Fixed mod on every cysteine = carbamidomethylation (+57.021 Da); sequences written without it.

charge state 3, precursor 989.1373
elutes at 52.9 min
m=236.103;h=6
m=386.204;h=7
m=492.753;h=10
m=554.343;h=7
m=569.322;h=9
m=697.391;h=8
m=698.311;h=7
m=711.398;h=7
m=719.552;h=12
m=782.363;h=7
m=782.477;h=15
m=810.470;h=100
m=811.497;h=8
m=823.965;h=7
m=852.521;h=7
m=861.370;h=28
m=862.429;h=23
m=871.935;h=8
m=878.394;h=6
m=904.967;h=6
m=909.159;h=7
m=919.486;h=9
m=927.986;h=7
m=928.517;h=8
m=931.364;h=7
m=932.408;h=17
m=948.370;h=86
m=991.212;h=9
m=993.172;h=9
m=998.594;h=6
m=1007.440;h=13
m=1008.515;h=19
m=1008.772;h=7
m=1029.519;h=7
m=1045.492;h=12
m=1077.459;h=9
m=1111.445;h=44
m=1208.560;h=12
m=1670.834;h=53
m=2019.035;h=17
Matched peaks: {"y8": 948.370, "b7": 697.391, "b8": 810.470, "b16": 1670.834, "a8": 782.477}
Peptide call: VALLQDGIPLNDSGNYAIYPNQQMDSE
How sure: 0.60
Observed mass: 2964.390 Da

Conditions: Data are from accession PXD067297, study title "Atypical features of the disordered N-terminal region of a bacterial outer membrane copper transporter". Species of origin: Caulobacter vibrioides NA1000. Recorded for this sample: strain: NA1000; medium: PYE. Digestion enzyme: trypsin. Measured on timsTOF Pro.